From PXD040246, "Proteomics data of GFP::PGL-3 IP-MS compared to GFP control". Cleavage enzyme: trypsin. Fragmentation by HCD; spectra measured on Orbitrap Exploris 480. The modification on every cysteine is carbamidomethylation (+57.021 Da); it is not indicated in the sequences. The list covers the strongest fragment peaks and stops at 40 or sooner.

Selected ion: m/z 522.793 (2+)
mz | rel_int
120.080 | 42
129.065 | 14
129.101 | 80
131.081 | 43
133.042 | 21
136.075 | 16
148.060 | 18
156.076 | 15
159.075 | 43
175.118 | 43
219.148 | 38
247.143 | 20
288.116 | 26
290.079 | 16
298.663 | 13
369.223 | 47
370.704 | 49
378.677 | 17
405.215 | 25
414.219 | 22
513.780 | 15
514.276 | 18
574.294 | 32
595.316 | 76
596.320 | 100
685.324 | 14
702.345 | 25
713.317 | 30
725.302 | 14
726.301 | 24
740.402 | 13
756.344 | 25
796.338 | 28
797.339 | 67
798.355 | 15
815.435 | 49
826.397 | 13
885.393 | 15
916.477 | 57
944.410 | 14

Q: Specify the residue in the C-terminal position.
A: The residue is arginine (R).

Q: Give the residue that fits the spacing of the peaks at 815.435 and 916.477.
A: The distance between the peaks is 101.042, which fits the residue mass of threonine (T), 101.048.

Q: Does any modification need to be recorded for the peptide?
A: Negative.

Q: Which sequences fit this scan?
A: KTLQGLNDR (0.99)

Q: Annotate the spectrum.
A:
- y(1), 175.118
- y(5), 574.294
- y(6), 702.345
- y(7), 815.435
- y(8), 916.477
- y(6)-NH3, 685.324
- b(7)-H2O²⁺, 369.223
- p-H2O²⁺, 513.780
- p-NH3²⁺, 514.276

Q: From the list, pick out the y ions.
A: y1, y5, y6, y7 and y8.

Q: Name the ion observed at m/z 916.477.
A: mz=916.477; ion=y(8); description=the last 8 residues (TLQGLNDR), charge 1+

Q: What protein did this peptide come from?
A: Intermediate filament protein ifb-1 (ifb-1, Q19289), residues 83 to 91.

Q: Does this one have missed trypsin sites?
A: 1, C-terminal to K1.